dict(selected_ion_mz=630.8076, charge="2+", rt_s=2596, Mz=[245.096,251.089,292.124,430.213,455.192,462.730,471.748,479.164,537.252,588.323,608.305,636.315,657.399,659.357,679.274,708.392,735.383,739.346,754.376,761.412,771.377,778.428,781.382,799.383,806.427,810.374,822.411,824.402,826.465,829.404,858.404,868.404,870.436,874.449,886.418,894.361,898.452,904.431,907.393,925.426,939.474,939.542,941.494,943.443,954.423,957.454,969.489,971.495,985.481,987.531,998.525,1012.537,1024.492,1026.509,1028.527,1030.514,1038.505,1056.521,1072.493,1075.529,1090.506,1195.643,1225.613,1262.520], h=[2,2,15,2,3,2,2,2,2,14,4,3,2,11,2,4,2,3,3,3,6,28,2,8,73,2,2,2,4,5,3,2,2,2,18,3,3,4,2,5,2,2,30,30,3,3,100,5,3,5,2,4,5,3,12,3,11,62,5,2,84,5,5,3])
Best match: AVFNRAFYSW (almost certain)
Theoretical neutral mass: 1259.6087 Da; Precursor error: -6.4 ppm; Explained intensity: 76%; Bonds covered: 8 of 9; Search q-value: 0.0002; Protein match: Membrane-bound transcription factor site-2 protease (MBTPS2, O43462); Neutral mass: 1259.601 Da
Annotated peaks:
292.124,y_2
455.192,y_3
588.323,b_5
659.357,b_6
778.428,a_7
806.427,b_7
829.404,y_6
925.426,y_7-H2O
941.494,a_8
943.443,y_7
969.489,b_8
1028.527,a_9
1038.505,b_9-H2O
1056.521,b_9
1072.493,y_8-H2O
1090.506,y_8

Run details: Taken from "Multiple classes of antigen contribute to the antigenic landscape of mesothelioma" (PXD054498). Species sampled: Homo sapiens. Recorded for this sample: material: pleural effusion cells; clinical group: epithelioid malignant pleural mesothelioma; extract: HLA class I peptides (W6/32 immunoprecipitation). A protease was not used on the sample before the peptides were measured. MS instrument: Bruker Daltonics timsTOF series.